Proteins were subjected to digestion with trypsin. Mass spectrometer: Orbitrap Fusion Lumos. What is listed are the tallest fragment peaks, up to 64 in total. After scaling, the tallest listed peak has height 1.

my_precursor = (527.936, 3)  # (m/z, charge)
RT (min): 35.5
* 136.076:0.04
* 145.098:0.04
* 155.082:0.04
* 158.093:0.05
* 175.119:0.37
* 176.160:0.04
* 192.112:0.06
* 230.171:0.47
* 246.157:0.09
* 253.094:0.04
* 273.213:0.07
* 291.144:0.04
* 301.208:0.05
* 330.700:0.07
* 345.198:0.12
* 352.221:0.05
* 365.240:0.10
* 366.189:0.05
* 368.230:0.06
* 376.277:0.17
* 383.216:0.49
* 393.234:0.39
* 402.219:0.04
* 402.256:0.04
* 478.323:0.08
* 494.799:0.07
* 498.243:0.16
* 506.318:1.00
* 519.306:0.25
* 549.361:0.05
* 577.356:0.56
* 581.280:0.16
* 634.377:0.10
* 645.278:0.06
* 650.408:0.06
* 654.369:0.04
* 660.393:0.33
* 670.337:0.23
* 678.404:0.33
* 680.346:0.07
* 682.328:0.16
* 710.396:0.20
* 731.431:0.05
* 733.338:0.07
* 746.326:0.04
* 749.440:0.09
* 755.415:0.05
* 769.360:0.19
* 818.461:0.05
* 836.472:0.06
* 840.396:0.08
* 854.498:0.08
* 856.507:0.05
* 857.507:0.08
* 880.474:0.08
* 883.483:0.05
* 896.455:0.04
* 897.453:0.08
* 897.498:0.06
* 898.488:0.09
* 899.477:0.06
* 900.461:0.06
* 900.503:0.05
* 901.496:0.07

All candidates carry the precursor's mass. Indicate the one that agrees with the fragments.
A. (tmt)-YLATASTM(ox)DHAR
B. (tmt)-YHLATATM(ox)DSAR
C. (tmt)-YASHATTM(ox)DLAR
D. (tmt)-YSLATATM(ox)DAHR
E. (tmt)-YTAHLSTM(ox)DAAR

Choice A, (tmt)-YLATASTM(ox)DHAR.

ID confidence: 99%
Fragment assignments: 175.12 is y1, 246.16 is y2, 383.22 is y3, 192.11 is y3²⁺, 498.24 is y4, 645.28 is y5, 746.33 is y6, 393.23 is b1, 506.32 is b2, 577.36 is b3, 678.40 is b4, 749.44 is b5, 836.47 is b6, 158.09 is y1-NH3, 366.19 is y3-NH3, 581.28 is y5-CH4SO, 682.33 is y6-CH4SO, 769.36 is y7-CH4SO, 840.40 is y8-CH4SO, 660.39 is b4-H2O, 731.43 is b5-H2O, 818.46 is b6-H2O, 365.24 is a1, 478.32 is a2, 549.36 is a3, 650.41 is a4, 253.09 is internal-DH, 136.08 is imm. Y, 230.17 is tag ion